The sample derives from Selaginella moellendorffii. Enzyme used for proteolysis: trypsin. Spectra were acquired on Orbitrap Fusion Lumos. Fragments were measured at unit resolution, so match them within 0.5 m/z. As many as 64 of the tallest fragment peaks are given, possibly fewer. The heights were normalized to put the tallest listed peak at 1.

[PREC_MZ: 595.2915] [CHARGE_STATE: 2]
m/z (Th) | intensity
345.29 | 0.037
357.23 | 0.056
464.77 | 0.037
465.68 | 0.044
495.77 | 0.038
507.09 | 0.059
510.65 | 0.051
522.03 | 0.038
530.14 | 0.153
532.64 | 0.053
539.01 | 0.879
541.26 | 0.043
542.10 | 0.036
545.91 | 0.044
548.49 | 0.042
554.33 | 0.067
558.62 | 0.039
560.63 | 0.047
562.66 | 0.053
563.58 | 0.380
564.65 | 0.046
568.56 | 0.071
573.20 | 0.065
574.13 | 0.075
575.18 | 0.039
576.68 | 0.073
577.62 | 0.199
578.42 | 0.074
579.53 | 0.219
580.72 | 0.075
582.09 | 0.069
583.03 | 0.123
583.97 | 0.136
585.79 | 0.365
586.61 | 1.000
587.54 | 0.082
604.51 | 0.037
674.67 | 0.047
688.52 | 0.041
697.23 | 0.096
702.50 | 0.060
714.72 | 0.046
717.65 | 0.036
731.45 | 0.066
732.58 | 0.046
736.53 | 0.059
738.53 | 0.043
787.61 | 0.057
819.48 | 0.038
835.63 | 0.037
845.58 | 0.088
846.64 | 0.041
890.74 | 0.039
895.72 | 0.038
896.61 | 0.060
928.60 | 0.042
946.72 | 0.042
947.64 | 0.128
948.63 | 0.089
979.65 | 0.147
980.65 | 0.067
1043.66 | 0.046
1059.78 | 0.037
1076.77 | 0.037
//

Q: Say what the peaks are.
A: 345.29 = y3; 539.01 = y10^2+; 586.61 = precursor-18^2+; 845.58 = b8; 846.64 = b8 isotope; 979.65 = y9; 980.65 = y9 isotope

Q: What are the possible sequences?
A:
* LPGSVM[Oxidation]EDTPK 95%